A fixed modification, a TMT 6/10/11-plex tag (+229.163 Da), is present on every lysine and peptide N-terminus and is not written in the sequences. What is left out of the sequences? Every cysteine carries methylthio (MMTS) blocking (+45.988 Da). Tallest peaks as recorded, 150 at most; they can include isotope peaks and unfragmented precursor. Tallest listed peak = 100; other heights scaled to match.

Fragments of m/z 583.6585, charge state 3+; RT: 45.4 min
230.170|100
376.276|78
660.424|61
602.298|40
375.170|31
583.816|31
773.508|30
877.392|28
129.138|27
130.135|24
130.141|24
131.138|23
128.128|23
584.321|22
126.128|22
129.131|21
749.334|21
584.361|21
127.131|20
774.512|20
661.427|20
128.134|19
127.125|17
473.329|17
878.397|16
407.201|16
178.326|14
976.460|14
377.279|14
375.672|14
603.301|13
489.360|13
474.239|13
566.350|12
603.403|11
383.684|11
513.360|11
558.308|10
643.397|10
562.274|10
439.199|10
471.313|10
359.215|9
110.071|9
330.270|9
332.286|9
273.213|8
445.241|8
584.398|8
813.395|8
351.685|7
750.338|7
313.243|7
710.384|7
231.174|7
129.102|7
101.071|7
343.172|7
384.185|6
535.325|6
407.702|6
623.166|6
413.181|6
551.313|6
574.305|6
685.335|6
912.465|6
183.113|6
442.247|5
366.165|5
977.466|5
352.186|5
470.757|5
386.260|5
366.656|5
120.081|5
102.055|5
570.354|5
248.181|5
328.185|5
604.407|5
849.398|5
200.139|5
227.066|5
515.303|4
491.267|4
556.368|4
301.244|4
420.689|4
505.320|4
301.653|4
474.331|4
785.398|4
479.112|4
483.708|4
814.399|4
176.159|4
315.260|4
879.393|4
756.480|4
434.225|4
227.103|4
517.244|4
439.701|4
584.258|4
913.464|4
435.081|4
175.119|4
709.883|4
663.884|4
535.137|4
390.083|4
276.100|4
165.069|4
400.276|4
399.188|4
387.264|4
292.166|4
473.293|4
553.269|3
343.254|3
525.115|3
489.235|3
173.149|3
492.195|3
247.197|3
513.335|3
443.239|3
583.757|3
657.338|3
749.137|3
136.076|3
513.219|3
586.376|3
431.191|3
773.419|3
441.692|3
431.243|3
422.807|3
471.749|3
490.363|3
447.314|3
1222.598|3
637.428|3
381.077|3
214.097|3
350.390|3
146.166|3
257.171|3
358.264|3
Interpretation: EDQM[+15.9949]QVIGNLK
Confidence: high
Theoretical neutral mass: 1747.9544 Da
Precursor mass error: -0.4 ppm
Bond coverage: 10 of 10
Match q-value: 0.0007
Organism: Mus musculus
Measured neutral mass: 1747.954 Da
Explained peaks: 376.276 y(1)+, 489.360 y(2)+, 603.403 y(3)+, 660.424 y(4)+, 773.508 y(5)+, 359.215 b(1)+, 474.239 b(2)+, 602.298 b(3)+, 749.334 b(4)+, 877.392 b(5)+, 976.460 b(6)+, 358.264 y(1)-H2O+, 586.376 y(3)-NH3+, 643.397 y(4)-NH3+, 756.480 y(5)-NH3+, 685.335 b(4)-CH4SO+, 813.395 b(5)-CH4SO+, 912.465 b(6)-CH4SO+, 574.305 a(3)+, 849.398 a(5)+, 375.170 internal-M[+15.9949]QV, 101.071 imm. Q, 102.055 imm. E, 230.170 whole tag, 126.128 tag reporter, 127.125 tag reporter, 127.131 tag reporter, 128.128 tag reporter, 128.134 tag reporter, 129.131 tag reporter, 129.138 tag reporter, 130.135 tag reporter, 130.141 tag reporter, 131.138 tag reporter, 231.174 whole tag isotope, 377.279 y(1)+ isotope, 490.363 y(2)+ isotope, 603.301 b(3)+ isotope, 604.407 y(3)+ isotope, 661.427 y(4)+ isotope, 750.338 b(4)+ isotope, 774.512 y(5)+ isotope, 814.399 b(5)-CH4SO+ isotope, 878.397 b(5)+ isotope, 879.393 b(5)+ 2nd isotope, 913.464 b(6)-CH4SO+ isotope, 977.466 b(6)+ isotope

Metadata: Taxonomy: Mus musculus. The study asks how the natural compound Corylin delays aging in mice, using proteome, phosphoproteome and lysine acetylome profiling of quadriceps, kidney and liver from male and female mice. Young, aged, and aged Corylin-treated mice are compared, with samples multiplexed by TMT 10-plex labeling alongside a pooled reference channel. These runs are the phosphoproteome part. Sample details: strain: C57BL/6J; material: quadriceps muscle; extract: TiO2 phosphopeptide enrichment (acetyl-lysine flow-through); sex: male; mixed groups: young, aged, aged + Corylin, pooled reference. Proteolytic enzyme: trypsin. Acquired on Orbitrap Fusion Lumos.